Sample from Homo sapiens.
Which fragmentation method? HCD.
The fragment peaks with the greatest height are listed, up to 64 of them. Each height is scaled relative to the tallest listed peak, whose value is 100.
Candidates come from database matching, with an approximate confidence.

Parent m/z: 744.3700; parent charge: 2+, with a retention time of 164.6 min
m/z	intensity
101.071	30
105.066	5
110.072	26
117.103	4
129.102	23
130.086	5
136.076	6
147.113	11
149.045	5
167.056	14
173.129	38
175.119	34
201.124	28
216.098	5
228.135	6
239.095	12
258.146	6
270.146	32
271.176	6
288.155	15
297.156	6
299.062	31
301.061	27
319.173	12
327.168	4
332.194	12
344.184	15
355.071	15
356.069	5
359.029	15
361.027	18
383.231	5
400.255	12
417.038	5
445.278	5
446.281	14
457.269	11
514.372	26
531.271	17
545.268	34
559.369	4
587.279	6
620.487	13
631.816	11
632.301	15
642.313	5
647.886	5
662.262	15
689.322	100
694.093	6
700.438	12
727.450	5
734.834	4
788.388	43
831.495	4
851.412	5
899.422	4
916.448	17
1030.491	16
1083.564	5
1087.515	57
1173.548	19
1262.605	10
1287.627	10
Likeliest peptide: SLSIGNQVGSPESGR
Assignment confidence: 0.90
Source protein: Acrosin-binding protein (ACRBP, Q8NEB7); Position in protein: 413-427; Protein's organism: Homo sapiens; Observed mass: 1486.725 Da
Annotation: 689.322 is y7 | 1087.515 is y11 | 788.388 is y8 | 173.129 is a2 | 545.268 is y5 | 175.119 is y1 | 270.146 is b3-H2O | 101.071 is imm. Q | 201.124 is b2 | 916.448 is y9 | 1030.491 is y10 | 288.155 is b3 | 632.301 is y6 | 319.173 is y3 | 1287.627 is y13 | 258.146 is internal SIG | 228.135 is internal QV | 383.231 is b4-H2O | 899.422 is y9-NH3